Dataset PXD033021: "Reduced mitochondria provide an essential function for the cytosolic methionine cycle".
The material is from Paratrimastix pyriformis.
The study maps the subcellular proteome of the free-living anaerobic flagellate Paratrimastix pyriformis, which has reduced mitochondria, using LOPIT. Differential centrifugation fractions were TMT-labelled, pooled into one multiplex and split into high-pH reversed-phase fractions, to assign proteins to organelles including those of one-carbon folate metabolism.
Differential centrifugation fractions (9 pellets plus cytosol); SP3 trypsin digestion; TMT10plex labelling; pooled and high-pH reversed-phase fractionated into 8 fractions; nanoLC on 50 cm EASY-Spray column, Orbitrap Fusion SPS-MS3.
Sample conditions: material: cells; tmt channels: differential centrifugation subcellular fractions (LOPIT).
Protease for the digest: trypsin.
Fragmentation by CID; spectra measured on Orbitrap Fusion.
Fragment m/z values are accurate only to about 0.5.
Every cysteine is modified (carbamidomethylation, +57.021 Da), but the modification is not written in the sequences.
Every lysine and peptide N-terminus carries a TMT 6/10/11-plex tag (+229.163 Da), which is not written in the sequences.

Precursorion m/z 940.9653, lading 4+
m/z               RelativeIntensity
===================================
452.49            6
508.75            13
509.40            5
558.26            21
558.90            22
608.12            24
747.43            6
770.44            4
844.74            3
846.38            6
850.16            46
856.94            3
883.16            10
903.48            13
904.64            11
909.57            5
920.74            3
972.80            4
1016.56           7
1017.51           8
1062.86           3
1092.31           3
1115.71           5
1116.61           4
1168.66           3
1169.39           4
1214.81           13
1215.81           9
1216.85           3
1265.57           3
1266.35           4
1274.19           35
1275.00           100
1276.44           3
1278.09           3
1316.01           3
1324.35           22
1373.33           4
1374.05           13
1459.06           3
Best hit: TMN(+0.98)GLVGLVVPNPDGVAHWCQTNGQDPALAQDR, 80% / another sequence or form, 20%
Peak labels:
770.44 → y7
1168.66 → y21(2+)
1274.19 → y23(2+)
850.16 → y23(3+)
883.16 → y24(3+)
1373.33 → y25(2+)
747.43 → b5
846.38 → b6
903.48 → b7
1016.56 → b8
508.75 → b8(2+)
1115.71 → b9
558.26 → b9(2+)
1214.81 → b10
608.12 → b10(2+)
1116.61 → b9 13C
1215.81 → b10 13C